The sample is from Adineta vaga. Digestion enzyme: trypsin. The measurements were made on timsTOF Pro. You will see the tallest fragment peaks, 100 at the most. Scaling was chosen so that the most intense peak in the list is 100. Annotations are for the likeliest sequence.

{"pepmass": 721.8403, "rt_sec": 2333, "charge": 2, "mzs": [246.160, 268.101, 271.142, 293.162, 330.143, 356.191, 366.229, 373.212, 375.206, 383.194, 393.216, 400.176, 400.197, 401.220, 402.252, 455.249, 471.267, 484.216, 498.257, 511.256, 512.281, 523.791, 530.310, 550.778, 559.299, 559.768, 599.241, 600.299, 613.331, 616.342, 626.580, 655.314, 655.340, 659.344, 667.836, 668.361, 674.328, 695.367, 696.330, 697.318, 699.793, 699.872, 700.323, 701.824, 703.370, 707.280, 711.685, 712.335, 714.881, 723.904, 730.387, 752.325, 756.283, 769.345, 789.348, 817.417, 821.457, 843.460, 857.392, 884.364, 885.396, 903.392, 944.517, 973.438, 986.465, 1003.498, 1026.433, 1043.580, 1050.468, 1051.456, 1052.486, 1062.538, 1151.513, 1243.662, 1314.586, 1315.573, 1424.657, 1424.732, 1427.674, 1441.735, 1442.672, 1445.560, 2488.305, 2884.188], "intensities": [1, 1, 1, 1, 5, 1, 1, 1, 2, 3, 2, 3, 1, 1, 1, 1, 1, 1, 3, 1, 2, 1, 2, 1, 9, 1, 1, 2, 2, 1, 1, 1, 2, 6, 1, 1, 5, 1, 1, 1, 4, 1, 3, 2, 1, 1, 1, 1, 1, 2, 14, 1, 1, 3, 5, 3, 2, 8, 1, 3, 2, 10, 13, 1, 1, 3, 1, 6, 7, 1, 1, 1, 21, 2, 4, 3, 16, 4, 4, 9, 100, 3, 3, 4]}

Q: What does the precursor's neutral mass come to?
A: (m/z − 1.00728) × 2 = 1441.666 Da.

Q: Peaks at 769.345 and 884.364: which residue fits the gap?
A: Measured gap 115.019 versus residue mass 115.027: a match to aspartate (D).

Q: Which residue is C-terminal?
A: Arginine, i.e. R.

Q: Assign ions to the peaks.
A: 373.21 is y3 +TPR, 559.30 is y4 +W, 674.33 is y5 +D, 789.35 is y6 +D, 903.39 is y7 +N, 1050.47 is y8 +F, 1151.51 is y9 +T, 1314.59 is y10 +Y, 393.22 is b3 +KYT, 769.35 is b6 +FND, 884.36 is b7 +D, 356.19 is y3-NH3, 885.40 is y7-H2O, 375.21 is b3-H2O, 752.33 is b6-NH3, 1442.67 is parent

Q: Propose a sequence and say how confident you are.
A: KYTFNDDWTPR, firm, 99%

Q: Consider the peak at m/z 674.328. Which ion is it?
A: m/z 674.328, ion y5, the last 5 residues (DWTPR), charge 1+.

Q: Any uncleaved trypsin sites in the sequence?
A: The enzyme failed to cut after K1, giving a count of 1.